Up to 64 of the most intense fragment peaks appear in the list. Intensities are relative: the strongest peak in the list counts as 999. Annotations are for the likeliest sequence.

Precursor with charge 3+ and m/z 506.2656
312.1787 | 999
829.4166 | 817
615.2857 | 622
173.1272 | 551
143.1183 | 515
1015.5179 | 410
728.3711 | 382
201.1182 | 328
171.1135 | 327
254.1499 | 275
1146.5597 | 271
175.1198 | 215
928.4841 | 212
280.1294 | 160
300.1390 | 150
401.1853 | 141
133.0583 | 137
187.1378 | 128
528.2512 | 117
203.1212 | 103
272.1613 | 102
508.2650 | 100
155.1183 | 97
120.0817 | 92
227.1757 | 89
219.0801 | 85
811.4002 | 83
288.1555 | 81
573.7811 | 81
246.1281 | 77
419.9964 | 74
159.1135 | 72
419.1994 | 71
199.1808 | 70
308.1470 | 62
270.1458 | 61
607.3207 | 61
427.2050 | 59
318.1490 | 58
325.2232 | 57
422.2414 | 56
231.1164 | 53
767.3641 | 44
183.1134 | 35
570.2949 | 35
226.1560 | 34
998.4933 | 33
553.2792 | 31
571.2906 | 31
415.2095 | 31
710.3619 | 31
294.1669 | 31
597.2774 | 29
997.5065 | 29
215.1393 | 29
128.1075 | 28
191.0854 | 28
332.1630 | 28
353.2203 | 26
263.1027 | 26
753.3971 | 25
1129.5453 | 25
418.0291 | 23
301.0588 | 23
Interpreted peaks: 143.1183 -> a2+, 171.1135 -> b2+, 175.1198 -> y1+, 191.0854 -> int. MS-CO, 203.1212 -> int. VM-CO, 215.1393 -> int. TL, 219.0801 -> int. MS, 231.1164 -> int. VM, 254.1499 -> b3-H2O+, 270.1458 -> int. SVT-H2O, 272.1613 -> b3+, 288.1555 -> int. SVT, 294.1669 -> y2-H2O+, 300.1390 -> int. VMS-H2O, 308.1470 -> y5++, 312.1787 -> y2+, 318.1490 -> int. VMS, 332.1630 -> int. TVM, 353.2203 -> b4-H2O+, 415.2095 -> y7++, 419.1994 -> int. TVMS, 427.2050 -> y3+, 508.2650 -> y9++, 528.2512 -> y4+, 571.2906 -> b6-H2O+, 573.7811 -> y10++, 597.2774 -> y5-H2O+, 615.2857 -> y5+, 710.3619 -> y6-H2O+, 728.3711 -> y6+, 811.4002 -> y7-H2O+, 829.4166 -> y7+, 928.4841 -> y8+, 997.5065 -> y9-H2O+, 998.4933 -> y9-NH3+, 1015.5179 -> y9+, 1129.5453 -> y10-NH3+, 1146.5597 -> y10+
Putative peptide: VATVMSVTLSTDHR
Confidence: almost certain
Modifications: none
Theoretical neutral mass: 1515.7715 Da
Mass error: +2.3 ppm
Matched intensity: 73%
Bond coverage: 12 of 13
Protein match: Acetyltransferase component of pyruvate dehydrogenase complex (aceF, Q57D12)
Residues: 408-421
Order not shown by the fragments: V1-A2

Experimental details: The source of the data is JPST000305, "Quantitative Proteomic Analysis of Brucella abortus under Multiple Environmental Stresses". Organism(s): Brucella abortus. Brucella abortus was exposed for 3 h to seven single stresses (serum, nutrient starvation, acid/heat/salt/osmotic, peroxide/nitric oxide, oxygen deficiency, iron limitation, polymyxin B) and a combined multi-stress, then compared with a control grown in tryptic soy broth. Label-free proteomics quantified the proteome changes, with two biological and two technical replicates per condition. Sample conditions: strain: 104-M; material: cells. The sample was digested using trypsin. MS used: Q Exactive.